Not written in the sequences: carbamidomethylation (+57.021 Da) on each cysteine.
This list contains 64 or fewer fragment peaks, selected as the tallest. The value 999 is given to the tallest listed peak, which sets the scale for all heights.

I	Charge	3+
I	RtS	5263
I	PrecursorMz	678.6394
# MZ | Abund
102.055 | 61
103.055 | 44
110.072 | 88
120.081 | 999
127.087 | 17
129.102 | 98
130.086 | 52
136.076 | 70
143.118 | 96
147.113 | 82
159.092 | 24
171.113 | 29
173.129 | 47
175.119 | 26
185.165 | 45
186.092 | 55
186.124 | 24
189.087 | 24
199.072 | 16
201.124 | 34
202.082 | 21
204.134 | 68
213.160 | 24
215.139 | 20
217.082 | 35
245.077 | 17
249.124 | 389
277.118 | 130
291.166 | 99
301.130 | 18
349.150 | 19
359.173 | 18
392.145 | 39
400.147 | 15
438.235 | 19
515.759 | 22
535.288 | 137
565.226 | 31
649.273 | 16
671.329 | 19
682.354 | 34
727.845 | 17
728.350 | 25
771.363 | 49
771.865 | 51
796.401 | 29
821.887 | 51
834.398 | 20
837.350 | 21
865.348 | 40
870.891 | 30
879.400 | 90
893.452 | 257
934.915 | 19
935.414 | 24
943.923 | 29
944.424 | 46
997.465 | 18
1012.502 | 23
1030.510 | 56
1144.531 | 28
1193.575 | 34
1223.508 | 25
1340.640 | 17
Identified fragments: 147.113 -> y1 +K, 204.134 -> y2 +G, 291.166 -> y3 +S, 438.235 -> y4 +F, 535.288 -> y5 +P, 682.354 -> y6 +F, 796.401 -> y7 +N, 893.452 -> y8 +P, 1030.510 -> y9 +H, 515.759 -> y9^2, 1193.575 -> y10 +Y, 1340.640 -> y11 +F, 727.845 -> y12^2 +N, 771.363 -> y13^2 +S, 821.887 -> y14^2 +T, 879.400 -> y15^2 +D, 943.923 -> y16^2 +E, 277.118 -> b2 +FE, 392.145 -> b3 +D, 129.102 -> y1-18, 130.086 -> y1-17, 186.124 -> y2-18, 1012.502 -> y9-18, 870.891 -> y15-17^2, 934.915 -> y16-18^2, 249.124 -> a2, 189.087 -> TS internal, 199.072 -> DT-18 internal, 202.082 -> SN internal, 217.082 -> DT internal, 245.077 -> ED internal, 301.130 -> YH internal, 349.150 -> SNF internal, 359.173 -> PNF internal, 102.055 -> imm E, 110.072 -> imm H, 120.081 -> imm F, 136.076 -> imm Y, 728.350 -> y12^2 iso1, 771.865 -> y13^2 iso1, 935.414 -> y16-18^2 iso1, 944.424 -> y16^2 iso1
Proposed peptide: FEDTSNFYHPNFPFSGK 99%
Elemental formula: C96H124N22O28
Monoisotopic mass: 2032.8955 Da
Matched intensity: 83%
Bonds covered: 16 of 16
Protein: Alpha-2-macroglobulin-like protein 1 (A2ML1, A8K2U0)
Residues: 344-360
Protein's organism: Homo sapiens

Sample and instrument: Sampled organism(s): Homo sapiens. The sample: material: saliva; clinical group: healthy; fraction: 1. Which fragmentation method? HCD.